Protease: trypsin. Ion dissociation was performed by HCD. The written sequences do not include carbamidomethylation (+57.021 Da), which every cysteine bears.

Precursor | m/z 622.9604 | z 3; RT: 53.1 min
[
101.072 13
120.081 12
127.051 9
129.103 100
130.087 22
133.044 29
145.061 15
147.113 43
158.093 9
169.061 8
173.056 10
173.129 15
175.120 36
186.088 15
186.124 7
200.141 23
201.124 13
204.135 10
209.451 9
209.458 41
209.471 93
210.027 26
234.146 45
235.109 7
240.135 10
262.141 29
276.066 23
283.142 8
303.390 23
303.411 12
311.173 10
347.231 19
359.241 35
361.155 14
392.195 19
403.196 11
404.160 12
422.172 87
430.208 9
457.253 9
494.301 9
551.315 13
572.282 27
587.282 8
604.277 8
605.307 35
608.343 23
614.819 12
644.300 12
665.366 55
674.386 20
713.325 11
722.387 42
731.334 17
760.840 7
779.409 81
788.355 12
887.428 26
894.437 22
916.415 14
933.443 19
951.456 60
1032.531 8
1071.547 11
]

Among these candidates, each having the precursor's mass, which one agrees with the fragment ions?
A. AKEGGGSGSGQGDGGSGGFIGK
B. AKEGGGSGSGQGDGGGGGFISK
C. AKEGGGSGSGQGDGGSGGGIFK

The peptide is AKEGGGSGSGQGDGGGGGFISK (B). The matched b and y ions number 13 for A, 17 for B and 13 for C.

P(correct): 99%
Peak identities: 101.072 immonium Q, 120.081 immonium F, 129.103 y1-H2O, 130.087 y1-NH3, 147.113 y1, 200.141 b2, 234.146 y2, 311.173 b3-H2O, 347.231 y3, 494.301 y4, 551.315 y5, 587.282 b7, 608.343 y6, 644.300 b8, 665.366 y7, 713.325 b9-H2O, 722.387 y8, 731.334 b9, 760.840 y19-H2O²⁺, 779.409 y9, 788.355 b10, 894.437 y10, 916.415 b11, 933.443 y11-H2O, 951.456 y11